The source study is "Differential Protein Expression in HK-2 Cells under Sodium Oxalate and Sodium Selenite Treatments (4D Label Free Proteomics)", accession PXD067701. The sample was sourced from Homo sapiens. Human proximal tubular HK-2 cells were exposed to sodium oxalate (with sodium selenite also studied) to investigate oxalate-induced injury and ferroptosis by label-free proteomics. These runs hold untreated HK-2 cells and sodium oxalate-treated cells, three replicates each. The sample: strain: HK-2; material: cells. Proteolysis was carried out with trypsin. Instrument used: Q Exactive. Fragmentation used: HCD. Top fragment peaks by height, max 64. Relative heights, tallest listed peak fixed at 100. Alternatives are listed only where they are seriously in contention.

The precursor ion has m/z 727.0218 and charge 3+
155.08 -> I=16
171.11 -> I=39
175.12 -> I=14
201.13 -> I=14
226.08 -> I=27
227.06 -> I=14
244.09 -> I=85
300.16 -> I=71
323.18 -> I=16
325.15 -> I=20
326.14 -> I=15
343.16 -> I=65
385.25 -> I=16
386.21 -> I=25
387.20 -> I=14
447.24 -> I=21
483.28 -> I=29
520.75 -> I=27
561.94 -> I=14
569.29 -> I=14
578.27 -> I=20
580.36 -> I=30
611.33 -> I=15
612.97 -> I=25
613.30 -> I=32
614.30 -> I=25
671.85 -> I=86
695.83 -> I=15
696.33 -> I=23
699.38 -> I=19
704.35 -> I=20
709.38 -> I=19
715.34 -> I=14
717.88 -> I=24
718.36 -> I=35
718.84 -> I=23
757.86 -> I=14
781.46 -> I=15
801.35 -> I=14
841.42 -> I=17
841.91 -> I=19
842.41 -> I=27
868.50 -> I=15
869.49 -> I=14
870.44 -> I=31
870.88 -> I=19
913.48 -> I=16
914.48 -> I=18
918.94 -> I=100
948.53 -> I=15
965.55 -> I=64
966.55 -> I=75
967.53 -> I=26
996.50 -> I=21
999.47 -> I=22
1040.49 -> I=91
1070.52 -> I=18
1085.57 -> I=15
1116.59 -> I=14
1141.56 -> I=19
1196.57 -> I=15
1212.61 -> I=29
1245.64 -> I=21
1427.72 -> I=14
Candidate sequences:
#1 QDVPGPASSGAAAASAHAADWNK (prob. 0.90)
Modifications: none | Mass error: +15.8 ppm | Share of listed intensity explained: 36% | Cleavages seen: 12 of 22 | Measured neutral mass: 2178.044 Da
Ions assigned: y20++ at 918.94, b2 at 244.09, b3 at 343.16, y20+++ isotope at 613.30, y19++ at 870.44, y12 at 1212.61, b2-H2O at 226.08, y18++ isotope at 842.41, y20+++ at 612.97, y9 at 999.47, y3 at 447.24, b3-H2O at 325.15, y6 at 704.35, y18++ at 841.91, y11 at 1141.56, y10 at 1070.52, y7 at 841.42, int PGPA at 323.18, b3-NH3 at 326.14, b2-NH3 at 227.06, y16++ at 757.86